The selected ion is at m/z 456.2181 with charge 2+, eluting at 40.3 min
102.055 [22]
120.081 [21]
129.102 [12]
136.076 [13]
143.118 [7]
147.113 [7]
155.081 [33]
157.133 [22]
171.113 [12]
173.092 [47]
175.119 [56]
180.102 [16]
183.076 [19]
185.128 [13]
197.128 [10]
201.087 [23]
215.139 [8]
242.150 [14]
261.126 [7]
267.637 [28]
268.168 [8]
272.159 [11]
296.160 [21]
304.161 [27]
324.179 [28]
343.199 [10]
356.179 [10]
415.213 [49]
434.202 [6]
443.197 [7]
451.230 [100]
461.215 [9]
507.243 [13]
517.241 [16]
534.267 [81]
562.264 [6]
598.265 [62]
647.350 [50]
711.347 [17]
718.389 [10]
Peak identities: y3 at 451.230, y4-CH4SO at 534.267, y4 at 598.265, y1 at 175.119, y5-CH4SO at 647.350, a2 at 173.092, y5-CH4SO²⁺ at 324.179, y2 at 304.161, b2 at 201.087, a1 at 102.055, int(AL-CO) at 157.133, imm F at 120.081, b3-H2O at 296.160, b2-H2O at 183.076, y5 at 711.347, int(AL) at 185.128, y5²⁺ at 356.179, y6-CH4SO at 718.389, b4-H2O at 443.197, int(LM(+15.99)) at 261.126, y3-NH3 at 434.202
What it could be:
#1 EALM(+15.99)FER (prob. 0.99)
Mods: oxidation on M4
From protein: Small ribosomal subunit protein uS2 (rpsB, Q1LNF8)
Order taken from the database: E1-A2

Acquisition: Sample origin: Cupriavidus metallidurans CH34. The sample: medium: Tris-buffered mineral salt medium with sodium gluconate. The enzyme used for digestion was trypsin. Note that the data were acquired on Orbitrap Exploris 480 with HCD fragmentation.